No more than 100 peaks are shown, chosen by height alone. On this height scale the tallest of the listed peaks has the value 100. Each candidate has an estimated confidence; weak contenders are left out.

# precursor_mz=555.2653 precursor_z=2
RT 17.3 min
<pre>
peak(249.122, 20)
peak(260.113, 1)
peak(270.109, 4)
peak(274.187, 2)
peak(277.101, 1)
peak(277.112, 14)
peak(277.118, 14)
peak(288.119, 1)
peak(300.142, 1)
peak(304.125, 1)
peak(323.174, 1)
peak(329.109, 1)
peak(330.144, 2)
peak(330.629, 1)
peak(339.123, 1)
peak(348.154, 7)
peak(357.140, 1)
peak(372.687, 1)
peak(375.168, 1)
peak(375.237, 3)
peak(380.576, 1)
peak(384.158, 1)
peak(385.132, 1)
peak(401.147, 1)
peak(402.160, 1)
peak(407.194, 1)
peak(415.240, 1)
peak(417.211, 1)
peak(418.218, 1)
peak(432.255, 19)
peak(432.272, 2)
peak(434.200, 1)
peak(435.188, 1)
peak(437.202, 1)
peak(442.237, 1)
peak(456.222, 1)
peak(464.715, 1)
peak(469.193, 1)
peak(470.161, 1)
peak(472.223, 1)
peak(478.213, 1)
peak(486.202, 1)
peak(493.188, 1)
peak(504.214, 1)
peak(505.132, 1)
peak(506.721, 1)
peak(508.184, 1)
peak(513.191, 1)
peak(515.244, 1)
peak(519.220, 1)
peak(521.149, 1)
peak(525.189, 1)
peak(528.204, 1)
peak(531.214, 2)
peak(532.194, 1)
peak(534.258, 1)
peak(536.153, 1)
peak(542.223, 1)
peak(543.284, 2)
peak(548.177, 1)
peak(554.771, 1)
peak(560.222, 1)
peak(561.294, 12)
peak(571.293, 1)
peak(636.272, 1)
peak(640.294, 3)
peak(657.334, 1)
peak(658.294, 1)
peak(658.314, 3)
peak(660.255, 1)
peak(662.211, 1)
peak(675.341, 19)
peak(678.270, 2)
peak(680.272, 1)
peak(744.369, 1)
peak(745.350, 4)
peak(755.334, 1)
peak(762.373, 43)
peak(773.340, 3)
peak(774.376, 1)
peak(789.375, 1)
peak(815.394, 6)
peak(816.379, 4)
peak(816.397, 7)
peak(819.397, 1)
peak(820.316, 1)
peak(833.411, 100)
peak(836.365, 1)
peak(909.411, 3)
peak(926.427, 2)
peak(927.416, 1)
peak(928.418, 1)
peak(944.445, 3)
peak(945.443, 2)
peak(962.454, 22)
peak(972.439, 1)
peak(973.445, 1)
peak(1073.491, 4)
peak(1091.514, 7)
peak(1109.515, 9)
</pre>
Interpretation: FEASNEGTVR
ID confidence: very high
Competing matches: none found
Mods: none; Chemical formula: C46H72N14O18; Monoisotopic mass: 1108.5149 Da; Mass error: +1.0 ppm; Backbone bonds with an ion: 8 of 9; Taxon: Caulobacter vibrioides; Specificity: one end was not made by the enzyme; Residues whose order the peaks leave open: V9-R10
Peak annotations:
- 249.122: a2
- 270.109: internal EAS-H2O
- 274.187: y2
- 277.118: b2
- 288.119: internal EAS
- 330.144: b3-H2O
- 348.154: b3
- 372.687: y7-H2O++
- 375.237: y3
- 402.160: internal EASN
- 407.194: a4
- 417.211: y8++
- 432.255: y4
- 435.188: b4
- 531.214: b5-H2O
- 543.284: y5-H2O
- 561.294: y5
- 657.334: y6-H2O
- 658.314: y6-NH3
- 660.255: b6-H2O
- 675.341: y6
- 678.270: b6
- 744.369: y7-H2O
- 745.350: y7-NH3
- 762.373: y7
- 815.394: y8-H2O
- 816.379: y8-NH3
- 833.411: y8
- 944.445: y9-H2O
- 945.443: y9-H2O 13C
- 962.454: y9
- 1109.515: precursor

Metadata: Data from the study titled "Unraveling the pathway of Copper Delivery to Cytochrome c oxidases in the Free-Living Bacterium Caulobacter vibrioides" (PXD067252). Taxonomy: Caulobacter vibrioides NA1000. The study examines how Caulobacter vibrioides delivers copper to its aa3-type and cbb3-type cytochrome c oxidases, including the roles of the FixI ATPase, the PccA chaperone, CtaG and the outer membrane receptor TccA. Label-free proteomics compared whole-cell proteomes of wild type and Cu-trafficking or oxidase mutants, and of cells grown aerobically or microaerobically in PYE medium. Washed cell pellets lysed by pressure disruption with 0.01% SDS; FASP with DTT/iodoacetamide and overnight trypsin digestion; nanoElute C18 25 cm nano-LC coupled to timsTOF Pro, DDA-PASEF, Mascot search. Recorded for this sample: strain: NA1000; material: whole cells. The sample was digested using trypsin. Measured on timsTOF Pro.